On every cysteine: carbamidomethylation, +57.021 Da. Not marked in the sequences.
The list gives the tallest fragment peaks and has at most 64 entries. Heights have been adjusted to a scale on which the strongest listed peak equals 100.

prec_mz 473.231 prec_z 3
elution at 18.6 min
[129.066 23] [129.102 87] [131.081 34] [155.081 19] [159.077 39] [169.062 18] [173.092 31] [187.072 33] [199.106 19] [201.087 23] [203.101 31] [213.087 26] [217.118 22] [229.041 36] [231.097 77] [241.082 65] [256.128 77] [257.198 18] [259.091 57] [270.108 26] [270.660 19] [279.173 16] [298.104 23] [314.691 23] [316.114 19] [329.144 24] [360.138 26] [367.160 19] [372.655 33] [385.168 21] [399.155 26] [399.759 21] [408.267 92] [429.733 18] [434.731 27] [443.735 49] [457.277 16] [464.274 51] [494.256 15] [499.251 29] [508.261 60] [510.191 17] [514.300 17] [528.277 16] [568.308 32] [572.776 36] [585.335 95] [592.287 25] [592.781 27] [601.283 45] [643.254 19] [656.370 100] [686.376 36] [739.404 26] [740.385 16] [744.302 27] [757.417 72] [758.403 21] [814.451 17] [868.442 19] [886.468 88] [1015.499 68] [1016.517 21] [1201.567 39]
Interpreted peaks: 217.118 (y2); 257.198 (b2); 129.102 (b2(2+)); 457.277 (b4); 514.300 (b5); 585.335 (b6); 656.370 (b7); 757.417 (b8); 886.468 (b9); 443.735 (b9(2+)); 1015.499 (b10); 508.261 (b10(2+)); 572.776 (b11(2+)); 1201.567 (b12); 601.283 (b12(2+)); 199.106 (y2-H2O); 256.128 (y3-H2O); 385.168 (y4-H2O); 643.254 (y6-H2O); 744.302 (y7-H2O); 568.308 (b6-NH3); 739.404 (b8-H2O); 740.385 (b8-NH3); 868.442 (b9-H2O); 434.731 (b9-H2O(2+)); 499.251 (b10-H2O(2+)); 592.287 (b12-H2O(2+)); 592.781 (b12-NH3(2+)); 129.066 (int. GA); 131.081 (int. GT-CO); 155.081 (int. AT-H2O); 159.077 (int. GT); 169.062 (int. EG-H2O); 173.092 (int. AT); 187.072 (int. EG); 201.087 (int. AE); 203.101 (int. TE-CO); 213.087 (int. TE-H2O); 231.097 (int. TE); 241.082 (int. EE-H2O); 259.091 (int. EE); 298.104 (int. EEG-H2O); 316.114 (int. EEG); 329.144 (int. AEGA); 360.138 (int. TEE)
Peptide candidates:
1. KKAEGAATEEEGTP (99%)
Modifications: none
Chemical formula: C58H96N16O25
Share of listed intensity explained: 77%
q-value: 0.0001
Source protein: Brain acid soluble protein 1 (BASP1, P80723)
Taxon: Homo sapiens

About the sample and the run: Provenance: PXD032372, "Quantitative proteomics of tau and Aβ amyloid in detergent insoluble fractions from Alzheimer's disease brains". Taxonomy: Homo sapiens. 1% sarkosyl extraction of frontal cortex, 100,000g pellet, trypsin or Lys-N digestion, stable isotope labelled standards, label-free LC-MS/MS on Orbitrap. The sample: material: frontal cortex; clinical group: Alzheimer's disease. Cleavage enzyme: Lys-N. The fragmentation method was HCD, and the measurements were made on Orbitrap Eclipse.